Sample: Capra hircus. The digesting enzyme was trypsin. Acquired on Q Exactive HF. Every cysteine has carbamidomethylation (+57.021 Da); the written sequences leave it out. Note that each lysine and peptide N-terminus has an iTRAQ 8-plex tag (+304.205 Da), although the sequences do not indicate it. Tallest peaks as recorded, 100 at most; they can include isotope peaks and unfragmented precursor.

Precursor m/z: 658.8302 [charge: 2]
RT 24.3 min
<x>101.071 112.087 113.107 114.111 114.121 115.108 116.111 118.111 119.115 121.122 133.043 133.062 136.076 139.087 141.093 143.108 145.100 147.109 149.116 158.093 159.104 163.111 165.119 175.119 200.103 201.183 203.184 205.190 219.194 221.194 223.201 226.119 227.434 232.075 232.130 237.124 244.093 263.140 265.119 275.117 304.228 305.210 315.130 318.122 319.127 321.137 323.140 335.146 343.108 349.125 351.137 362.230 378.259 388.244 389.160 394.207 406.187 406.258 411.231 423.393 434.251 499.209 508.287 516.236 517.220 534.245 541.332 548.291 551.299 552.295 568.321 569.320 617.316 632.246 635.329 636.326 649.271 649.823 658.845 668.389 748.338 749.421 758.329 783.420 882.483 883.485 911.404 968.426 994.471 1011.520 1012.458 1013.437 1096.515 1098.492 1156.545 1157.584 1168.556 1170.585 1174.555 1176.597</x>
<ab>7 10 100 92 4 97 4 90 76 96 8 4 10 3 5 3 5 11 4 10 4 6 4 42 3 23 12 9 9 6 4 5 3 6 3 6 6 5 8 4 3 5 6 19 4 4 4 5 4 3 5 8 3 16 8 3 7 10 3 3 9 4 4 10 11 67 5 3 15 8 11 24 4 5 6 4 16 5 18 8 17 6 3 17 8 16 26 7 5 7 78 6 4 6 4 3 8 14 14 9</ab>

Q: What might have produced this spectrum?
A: TYVDQACR
Certainty: 99%

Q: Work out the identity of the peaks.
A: tag reporter 113.107, tag reporter 115.108, tag reporter 121.122, tag reporter 114.111, tag reporter 118.111, tag reporter 119.115, y4 534.245, y1 175.119, y7 911.404, b2 569.320, y2-NH3 318.122, y6 748.338, b4 783.420, y5 649.271, y4-NH3 517.220, y1-NH3 158.093, b1 406.258, y4-H2O 516.236, immonium Y 136.076, immonium R-NH3 112.087, immonium C(cam) 133.043, y3-NH3 389.160, b3 668.389, y3 406.187, immonium Q 101.071, internal-DQA 315.130, y5-NH3 632.246, whole tag 305.210, p-H2O++ 649.823, a2 541.332, y2 335.146, y2-NH3 iso1 319.127, tag reporter 114.121, tag reporter 116.111, a1 378.259

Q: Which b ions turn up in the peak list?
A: b1, b2, b3 and b4.

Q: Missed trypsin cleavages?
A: There are none.

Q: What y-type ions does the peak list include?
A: y1, y2, y3, y4, y5, y6 and y7.